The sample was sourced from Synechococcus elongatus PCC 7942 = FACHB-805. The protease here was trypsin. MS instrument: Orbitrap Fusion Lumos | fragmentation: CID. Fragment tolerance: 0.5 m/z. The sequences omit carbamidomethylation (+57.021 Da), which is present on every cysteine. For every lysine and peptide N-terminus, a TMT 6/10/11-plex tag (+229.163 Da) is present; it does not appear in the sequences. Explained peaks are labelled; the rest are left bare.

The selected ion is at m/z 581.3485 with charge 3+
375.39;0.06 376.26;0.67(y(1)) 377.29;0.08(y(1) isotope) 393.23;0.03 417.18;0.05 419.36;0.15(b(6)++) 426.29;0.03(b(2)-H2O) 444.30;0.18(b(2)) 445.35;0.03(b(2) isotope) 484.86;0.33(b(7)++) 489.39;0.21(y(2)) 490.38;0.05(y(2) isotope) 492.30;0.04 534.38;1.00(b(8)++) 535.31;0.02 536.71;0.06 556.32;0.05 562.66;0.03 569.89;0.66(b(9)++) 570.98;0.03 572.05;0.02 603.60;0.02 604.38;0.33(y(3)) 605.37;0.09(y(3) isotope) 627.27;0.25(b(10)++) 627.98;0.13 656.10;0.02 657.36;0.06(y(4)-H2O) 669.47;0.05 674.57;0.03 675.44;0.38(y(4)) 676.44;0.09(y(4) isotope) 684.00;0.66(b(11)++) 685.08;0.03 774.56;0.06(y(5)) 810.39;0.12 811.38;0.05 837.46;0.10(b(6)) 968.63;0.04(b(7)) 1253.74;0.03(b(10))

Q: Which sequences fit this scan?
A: TIPPAQMVADLK
Confidence: confident, 99%
Not ruled out: none close